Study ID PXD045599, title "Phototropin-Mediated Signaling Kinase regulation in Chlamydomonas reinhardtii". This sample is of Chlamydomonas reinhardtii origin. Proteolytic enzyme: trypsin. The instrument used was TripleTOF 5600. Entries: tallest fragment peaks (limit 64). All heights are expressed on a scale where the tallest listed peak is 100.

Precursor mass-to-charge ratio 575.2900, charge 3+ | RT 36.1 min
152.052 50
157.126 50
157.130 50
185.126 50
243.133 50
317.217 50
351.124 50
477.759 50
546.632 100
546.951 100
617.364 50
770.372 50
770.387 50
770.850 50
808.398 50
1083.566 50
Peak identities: y3 317.217 | y6 617.364 | y9(2+) 477.759 | b2 185.126 | b7 770.372
Interpretation: ALEQQAEAEHKGDVAK (confidence 0.90)
Chemical formula: C72H118N22O27
Monoisotopic mass: 1722.8537 Da
Precursor mass error: -3.2 ppm
Matched intensity: 28%
Bonds covered: 4 of 15
Protein match: Superoxide dismutase (MSD2, A8JAX1)
Protein positions: 66-81
Protein's organism: Chlamydomonas reinhardtii
Residues the ladder does not order: A1-L2, E3-E7, A8-H10, K11-D13, V14-K16